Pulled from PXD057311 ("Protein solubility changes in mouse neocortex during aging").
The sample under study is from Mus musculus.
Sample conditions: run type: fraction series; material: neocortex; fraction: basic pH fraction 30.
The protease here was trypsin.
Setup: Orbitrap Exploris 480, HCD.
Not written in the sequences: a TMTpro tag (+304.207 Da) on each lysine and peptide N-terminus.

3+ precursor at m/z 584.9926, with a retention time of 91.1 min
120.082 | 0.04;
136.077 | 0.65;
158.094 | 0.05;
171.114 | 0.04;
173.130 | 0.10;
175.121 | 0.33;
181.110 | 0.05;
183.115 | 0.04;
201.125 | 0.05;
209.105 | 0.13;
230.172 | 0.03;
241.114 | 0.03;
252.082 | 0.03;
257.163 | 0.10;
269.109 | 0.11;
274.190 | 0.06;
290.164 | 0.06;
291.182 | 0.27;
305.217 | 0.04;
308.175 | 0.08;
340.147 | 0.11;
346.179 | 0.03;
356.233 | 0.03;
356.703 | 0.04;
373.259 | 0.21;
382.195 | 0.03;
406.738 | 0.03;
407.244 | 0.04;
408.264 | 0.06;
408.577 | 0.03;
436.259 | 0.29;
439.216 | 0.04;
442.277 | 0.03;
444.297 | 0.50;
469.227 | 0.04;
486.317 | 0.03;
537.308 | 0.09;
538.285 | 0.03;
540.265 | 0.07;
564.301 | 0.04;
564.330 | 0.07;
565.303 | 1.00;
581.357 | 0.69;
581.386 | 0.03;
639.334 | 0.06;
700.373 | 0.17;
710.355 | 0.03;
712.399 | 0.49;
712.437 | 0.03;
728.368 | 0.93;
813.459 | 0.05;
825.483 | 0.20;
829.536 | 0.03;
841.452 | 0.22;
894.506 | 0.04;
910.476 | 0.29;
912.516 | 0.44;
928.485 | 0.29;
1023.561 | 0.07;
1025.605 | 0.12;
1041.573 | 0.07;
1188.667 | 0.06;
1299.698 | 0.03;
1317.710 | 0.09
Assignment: MEYLSLMHAVVR (prob. 99%)
Modifications: only the fixed ones
Elemental formula: C72[13C]7H130N18[15N]2O20S2
Calculated monoisotopic mass: 1751.9387 Da
Precursor mass error: +9.8 ppm
Bond coverage: 11 of 11
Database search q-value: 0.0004
From protein: NCK-interacting protein with SH3 domain (Nckipsd, Q9ESJ4)
Taxon: Mus musculus
Residues whose order the peaks leave open: none
Explained peaks:
565.303,b2
728.368,b3
581.357,y5
136.077,imm. Y
444.297,y4
712.399,y6
912.516,y8
175.121,y1
436.259,b1
910.476,b5-H2O
928.485,b5
291.182,y5++
841.452,b4
373.259,y3
825.483,y7
700.373,a3
209.105,internal-HA
1025.605,y9
269.109,internal-MH
340.147,internal-MHA
173.130,internal-LS-CO
257.163,y2-NH3
1317.710,y11
537.308,a2
308.175,internal-HAV
564.330,y5-NH3
1023.561,b6-H2O
1041.573,b6
274.190,y2
408.264,a1
1188.667,y10
813.459,a4
158.094,y1-NH3
201.125,internal-LS
181.110,internal-HA-CO
171.114,internal-AV
407.244,internal-HAVV
305.217,intact tag
439.216,internal-MHAV
183.115,internal-LS-H2O
356.703,y6++
894.506,y8-H2O
469.227,internal-SLMH
710.355,b3-H2O
241.114,internal-MH-CO
356.233,y3-NH3
1299.698,y11-H2O
382.195,internal-LMH